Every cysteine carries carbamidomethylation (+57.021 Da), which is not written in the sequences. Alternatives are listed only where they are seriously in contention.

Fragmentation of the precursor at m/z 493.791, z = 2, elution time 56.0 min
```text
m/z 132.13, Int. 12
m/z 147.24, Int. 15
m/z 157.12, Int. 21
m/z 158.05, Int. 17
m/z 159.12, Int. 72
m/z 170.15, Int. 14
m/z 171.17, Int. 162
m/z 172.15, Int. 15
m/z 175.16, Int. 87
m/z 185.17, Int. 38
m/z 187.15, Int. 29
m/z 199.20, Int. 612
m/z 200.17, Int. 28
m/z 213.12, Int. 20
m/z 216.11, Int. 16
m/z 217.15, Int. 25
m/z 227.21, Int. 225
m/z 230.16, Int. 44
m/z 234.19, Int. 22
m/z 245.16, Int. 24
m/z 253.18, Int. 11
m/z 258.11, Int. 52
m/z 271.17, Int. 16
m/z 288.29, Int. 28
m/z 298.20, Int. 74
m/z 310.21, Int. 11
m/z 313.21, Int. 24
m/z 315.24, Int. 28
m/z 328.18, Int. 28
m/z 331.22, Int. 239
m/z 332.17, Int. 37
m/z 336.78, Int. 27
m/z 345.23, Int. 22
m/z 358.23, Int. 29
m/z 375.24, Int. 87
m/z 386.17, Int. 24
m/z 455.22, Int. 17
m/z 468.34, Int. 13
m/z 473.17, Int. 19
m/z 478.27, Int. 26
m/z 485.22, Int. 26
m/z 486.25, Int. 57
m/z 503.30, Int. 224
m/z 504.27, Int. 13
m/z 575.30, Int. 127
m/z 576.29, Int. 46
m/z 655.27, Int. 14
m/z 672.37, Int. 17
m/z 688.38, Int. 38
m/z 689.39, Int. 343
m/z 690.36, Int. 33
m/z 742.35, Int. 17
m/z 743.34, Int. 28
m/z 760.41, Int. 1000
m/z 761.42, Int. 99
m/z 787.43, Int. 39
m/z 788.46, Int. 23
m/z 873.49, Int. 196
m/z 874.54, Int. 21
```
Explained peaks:
175.16 y1
288.29 y2
375.24 y3
503.30 y4
689.39 y5
345.23 y5(2+)
760.41 y6
873.49 y7
227.21 b2
298.20 b3
157.12 y1-H2O
358.23 y3-NH3
486.25 y4-NH3
743.34 y6-NH3
199.20 a2
159.12 imm(W)
504.27 y4 isotope
690.36 y5 isotope
761.42 y6 isotope
874.54 y7 isotope
What it could be:
* LLAWQSLR	99%
Mods: none | Molecular formula: C46H75N13O11 | Theoretical neutral mass: 985.5709 Da | Bonds covered: 7 of 7 | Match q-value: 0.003 | Organism: Homo sapiens

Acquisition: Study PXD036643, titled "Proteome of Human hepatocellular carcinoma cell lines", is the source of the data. Source organism: Homo sapiens. Conditions of this sample: run type: fraction series; strain: HCCLM3; material: cultured cells; health: hepatocellular carcinoma; medium: DMEM with 10% fetal bovine serum; extract: whole-cell lysate tryptic peptides, high-pH reversed-phase fractionated; fraction: 1. The proteins underwent trypsin digestion. The mass spectrometer used was Q Exactive HF, with HCD as the fragmentation method. Expect fragment mass errors of up to 0.5 m/z.